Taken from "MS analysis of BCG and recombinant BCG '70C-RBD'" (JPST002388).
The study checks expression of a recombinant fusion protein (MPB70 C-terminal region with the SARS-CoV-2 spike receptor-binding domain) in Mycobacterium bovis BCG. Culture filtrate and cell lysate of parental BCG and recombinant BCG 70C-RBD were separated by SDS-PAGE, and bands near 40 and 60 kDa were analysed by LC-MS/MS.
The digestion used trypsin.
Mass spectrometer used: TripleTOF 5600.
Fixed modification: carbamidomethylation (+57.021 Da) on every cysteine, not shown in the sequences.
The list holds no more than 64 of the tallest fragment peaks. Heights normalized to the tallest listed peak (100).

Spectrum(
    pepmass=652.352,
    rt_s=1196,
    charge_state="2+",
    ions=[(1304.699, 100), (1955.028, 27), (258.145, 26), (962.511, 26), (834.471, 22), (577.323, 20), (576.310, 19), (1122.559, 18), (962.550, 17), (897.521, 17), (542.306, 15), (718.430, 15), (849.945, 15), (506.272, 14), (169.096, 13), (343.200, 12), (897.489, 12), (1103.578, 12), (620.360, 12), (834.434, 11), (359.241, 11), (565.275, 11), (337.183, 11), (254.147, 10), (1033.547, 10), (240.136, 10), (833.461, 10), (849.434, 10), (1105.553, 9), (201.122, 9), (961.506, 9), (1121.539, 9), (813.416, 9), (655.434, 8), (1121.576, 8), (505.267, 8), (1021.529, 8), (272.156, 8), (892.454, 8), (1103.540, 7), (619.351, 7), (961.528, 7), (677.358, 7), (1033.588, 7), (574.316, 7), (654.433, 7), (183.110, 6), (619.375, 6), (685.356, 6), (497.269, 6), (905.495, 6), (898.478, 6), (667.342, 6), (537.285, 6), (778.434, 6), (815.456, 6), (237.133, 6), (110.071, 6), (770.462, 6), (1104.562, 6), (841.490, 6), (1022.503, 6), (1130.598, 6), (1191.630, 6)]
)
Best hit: LSAAGADVIM(ox)AIR
Chance of being right: 99%
PTMs: oxidation on M10 | Elemental formula: C55H98N16O18S | Calculated mass: 1302.6966 Da | Explained intensity: 23% | Cleavages seen: 8 of 12 | Neutral mass: 1302.689 Da | Order not fixed by the main ion series: L1-S2, G5-A6, A11-R13
Matched peaks: 359.241 (y3) | 506.272 (y4) | 619.351 (y5) | 718.430 (y6) | 833.461 (y7) | 961.506 (y9) | 1103.578 (y11) | 201.122 (b2) | 272.156 (b3) | 343.200 (b4) | 685.356 (b8) | 654.433 (y6-CH4SO) | 815.456 (y7-H2O) | 897.521 (y9-CH4SO) | 183.110 (b2-H2O) | 254.147 (b3-H2O) | 667.342 (b8-H2O) | 620.360 (parent-CH4SO(2+))